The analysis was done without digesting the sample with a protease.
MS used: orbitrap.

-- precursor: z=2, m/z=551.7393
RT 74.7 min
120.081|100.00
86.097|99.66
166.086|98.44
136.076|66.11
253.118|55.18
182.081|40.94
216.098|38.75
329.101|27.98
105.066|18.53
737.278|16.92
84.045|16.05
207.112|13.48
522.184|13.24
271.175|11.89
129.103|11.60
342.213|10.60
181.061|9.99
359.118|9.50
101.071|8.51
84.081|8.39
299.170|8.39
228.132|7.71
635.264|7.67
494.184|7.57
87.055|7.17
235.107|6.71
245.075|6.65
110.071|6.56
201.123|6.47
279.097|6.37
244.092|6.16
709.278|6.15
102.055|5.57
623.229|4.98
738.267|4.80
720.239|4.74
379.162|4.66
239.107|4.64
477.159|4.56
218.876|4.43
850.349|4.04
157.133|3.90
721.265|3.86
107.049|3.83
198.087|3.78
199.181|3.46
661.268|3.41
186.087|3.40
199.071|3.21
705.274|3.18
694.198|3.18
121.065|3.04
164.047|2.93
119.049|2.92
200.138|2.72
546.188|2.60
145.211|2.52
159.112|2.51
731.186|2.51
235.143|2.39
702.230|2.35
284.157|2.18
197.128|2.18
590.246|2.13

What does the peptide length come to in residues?
Residue count: 9.

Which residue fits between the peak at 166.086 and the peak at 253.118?
Observed 87.032, residue mass 87.032, matched to serine (S).

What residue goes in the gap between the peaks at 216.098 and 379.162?
Observed difference: 163.064. Matching residue: tyrosine (Y). Residue mass: 163.063.

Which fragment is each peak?
84.045 is E-H2O immonium | 86.097 is L/I immonium | 87.055 is N immonium | 101.071 is Q immonium | 102.055 is E immonium | 120.081 is F immonium | 136.076 is Y immonium | 166.086 is y1 | 198.087 is b2-H2O | 199.071 is b2-NH3 | 200.138 is int NL-CO | 201.123 is int LS | 216.098 is b2 | 228.132 is int NL | 235.107 is y2-H2O | 244.092 is int EN | 245.075 is int DE | 253.118 is y2 | 279.097 is int YD | 359.118 is int DEN | 379.162 is b3 | 477.159 is b4-NH3 | 494.184 is b4 | 522.184 is int YDEN | 623.229 is b5 | 709.278 is a6 | 720.239 is b6-NH3 | 737.278 is b6 | 850.349 is b7

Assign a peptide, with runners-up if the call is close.
1. SQYDENLSF (99%)

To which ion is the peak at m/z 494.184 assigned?
m/z 494.184 corresponds to b4, i.e. the first 4 residues (SQYD), charge 1+.

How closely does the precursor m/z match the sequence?
Expected m/z 551.7380; deviation +2.3 ppm.

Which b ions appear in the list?
b2, b3, b4, b5, b6 and b7.